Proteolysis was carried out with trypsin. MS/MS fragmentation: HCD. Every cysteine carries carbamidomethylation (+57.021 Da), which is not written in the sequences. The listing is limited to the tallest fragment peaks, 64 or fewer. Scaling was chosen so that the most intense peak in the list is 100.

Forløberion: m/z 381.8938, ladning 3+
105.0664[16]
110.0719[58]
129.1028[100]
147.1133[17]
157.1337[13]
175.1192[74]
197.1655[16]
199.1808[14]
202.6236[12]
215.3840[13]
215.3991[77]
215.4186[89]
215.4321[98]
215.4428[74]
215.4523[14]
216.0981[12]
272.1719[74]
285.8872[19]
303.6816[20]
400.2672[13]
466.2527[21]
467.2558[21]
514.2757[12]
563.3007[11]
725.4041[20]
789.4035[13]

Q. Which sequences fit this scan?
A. KIINQM(ox)KPR (confidence 0.99)

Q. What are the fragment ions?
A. {"175.1192": "y1", "272.1719": "y2", "400.2672": "y3", "725.4041": "y6-CH4SO", "789.4035": "y6"}